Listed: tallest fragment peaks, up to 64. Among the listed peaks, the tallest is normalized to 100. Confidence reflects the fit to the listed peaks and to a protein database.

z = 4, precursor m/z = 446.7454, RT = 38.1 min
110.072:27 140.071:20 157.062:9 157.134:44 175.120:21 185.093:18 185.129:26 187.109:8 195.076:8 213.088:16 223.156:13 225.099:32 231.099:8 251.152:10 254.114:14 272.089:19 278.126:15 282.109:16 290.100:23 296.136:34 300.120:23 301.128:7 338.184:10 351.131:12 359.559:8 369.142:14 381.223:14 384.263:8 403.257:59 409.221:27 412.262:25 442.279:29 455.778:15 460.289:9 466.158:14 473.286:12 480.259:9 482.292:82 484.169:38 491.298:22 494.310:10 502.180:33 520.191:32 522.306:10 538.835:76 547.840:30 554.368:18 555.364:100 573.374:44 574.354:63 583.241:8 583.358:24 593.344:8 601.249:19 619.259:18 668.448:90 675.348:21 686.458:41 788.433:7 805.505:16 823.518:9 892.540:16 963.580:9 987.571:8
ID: ETSSDVALASHILTALR
Estimated confidence: confident, 99%
Also possible: none in contention
Chemical formula: C76H130N22O27
Explained intensity: 79%
Backbone bonds with an ion: 11 of 16
Source protein: DNA fragmentation factor subunit alpha (DFFA, O00273)
Taxon: Homo sapiens
Measured neutral mass: 1782.952 Da
Order not fixed by the main ion series: E1-T2, S3-D5, T14-L16
Assigned peaks: 175.12 = y1 +R, 460.29 = y4 +TAL, 573.37 = y5 +L, 686.46 = y6 +I, 823.52 = y7 +H, 412.26 = y7^2, 455.78 = y8^2 +S, 491.30 = y9^2 +A, 547.84 = y10^2 +L, 583.36 = y11^2 +A, 231.10 = b2 +ET, 520.19 = b5 +SSD, 619.26 = b6 +V, 442.28 = y4-H2O, 555.36 = y5-H2O, 668.45 = y6-H2O, 805.51 = y7-H2O, 403.26 = y7-H2O^2, 892.54 = y8-H2O, 963.58 = y9-H2O, 482.29 = y9-H2O^2, 538.84 = y10-H2O^2, 574.35 = y11-H2O^2, 213.09 = b2-H2O, 300.12 = b3-H2O, 502.18 = b5-H2O, 601.25 = b6-H2O, 157.13 = int AL-CO, 185.13 = int AL, 223.16 = int HI-CO, 225.10 = int SH, 251.15 = int HI, 272.09 = int SSD-H2O, 278.13 = int ASH-H2O, 290.10 = int SSD, 296.14 = int ASH, 338.18 = int SHI, 409.22 = int LASH, 110.07 = imm. H

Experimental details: Sample species: Homo sapiens. The proteins underwent trypsin digestion. The spectra were recorded with HCD fragmentation.